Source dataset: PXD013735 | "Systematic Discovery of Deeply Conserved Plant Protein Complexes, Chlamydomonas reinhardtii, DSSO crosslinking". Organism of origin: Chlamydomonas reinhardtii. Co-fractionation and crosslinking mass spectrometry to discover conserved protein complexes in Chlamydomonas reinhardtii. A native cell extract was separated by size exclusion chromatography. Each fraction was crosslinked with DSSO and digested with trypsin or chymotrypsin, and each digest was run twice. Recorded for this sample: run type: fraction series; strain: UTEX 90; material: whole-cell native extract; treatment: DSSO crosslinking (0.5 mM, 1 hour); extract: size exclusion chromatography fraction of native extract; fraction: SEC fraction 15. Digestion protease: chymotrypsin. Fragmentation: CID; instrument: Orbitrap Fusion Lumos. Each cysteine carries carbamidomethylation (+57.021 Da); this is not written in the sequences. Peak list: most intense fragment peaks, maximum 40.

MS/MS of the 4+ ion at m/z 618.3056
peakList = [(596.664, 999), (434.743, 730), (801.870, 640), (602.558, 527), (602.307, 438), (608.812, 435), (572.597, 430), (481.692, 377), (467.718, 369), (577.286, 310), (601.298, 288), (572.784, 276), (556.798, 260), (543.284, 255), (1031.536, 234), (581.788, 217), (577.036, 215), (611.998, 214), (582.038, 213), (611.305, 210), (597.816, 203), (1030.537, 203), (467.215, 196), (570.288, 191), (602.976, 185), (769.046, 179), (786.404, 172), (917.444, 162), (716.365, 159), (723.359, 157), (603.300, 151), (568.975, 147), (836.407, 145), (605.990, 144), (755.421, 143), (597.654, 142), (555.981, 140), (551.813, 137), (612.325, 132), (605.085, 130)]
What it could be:
1) RM(ox)GTLIDRFDEHDGPVRGVHF (60%)
What each peak is:
434.743	y8++
611.305	b10++
801.870	b13++ +EHD
723.359	b19+++
769.046	b20+++ +H
602.307	p-CH4SO++++
602.558	p-CH4SO++++ M+1